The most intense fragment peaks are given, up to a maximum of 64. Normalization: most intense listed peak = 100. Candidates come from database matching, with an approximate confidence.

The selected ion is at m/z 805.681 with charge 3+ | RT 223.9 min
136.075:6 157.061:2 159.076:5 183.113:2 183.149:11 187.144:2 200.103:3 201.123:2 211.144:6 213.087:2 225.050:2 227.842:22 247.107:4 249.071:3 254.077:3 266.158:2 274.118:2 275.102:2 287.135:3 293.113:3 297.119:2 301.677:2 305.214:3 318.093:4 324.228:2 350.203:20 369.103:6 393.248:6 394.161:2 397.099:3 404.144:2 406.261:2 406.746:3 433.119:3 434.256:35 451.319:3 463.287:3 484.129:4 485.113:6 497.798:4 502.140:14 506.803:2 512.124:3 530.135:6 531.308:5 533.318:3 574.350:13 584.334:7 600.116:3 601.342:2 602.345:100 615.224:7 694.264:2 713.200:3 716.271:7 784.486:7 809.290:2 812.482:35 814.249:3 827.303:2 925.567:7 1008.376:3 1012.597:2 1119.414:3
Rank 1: (tmtpro)-EPAPLLSAQYETLS(ph)DS(ph)DD
Confidence: leaning
Close rivals: (tmtpro)-EPAPLLSAQYET(ph)LSDS(ph)DD, doubtful
Too few site-determining ions to place the modification firmly.
Peak labels for the leading candidate:
y2 249.071
b1 434.256
b2 531.308
b3 602.345
b5 812.482
b6 925.567
b7 1012.597
y3-H3PO4 318.093
y4-H3PO4 433.119
y5-H3PO4 600.116
y6-H3PO4 713.200
y7-H3PO4 814.249
b3-H2O 584.334
a1 406.261
a3 574.350
a5 784.486
internal SA 159.076
internal LS-H2O 183.113
internal PL-CO 183.149
internal AQ 200.103
internal LS 201.123
internal PL 211.144
internal YE-H2O 275.102
internal SAQ 287.135
internal YE 293.113
internal PLL 324.228
internal YET 394.161
imm Y 136.075
cleaved tag 305.214

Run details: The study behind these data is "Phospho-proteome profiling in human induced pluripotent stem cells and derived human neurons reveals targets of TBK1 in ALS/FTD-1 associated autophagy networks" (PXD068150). The biological source of the sample is Homo sapiens. The study identifies TBK1 phosphorylation targets linked to ALS/FTD by comparing isogenic induced pluripotent stem cell lines with different TBK1 genotypes, both as proliferating stem cells and as induced excitatory neurons. Samples were multiplexed with TMTpro 18-plex labels and analysed by phosphoproteomics normalised to protein abundance. Peptides were generated by digestion with trypsin. Ions fragmented via HCD.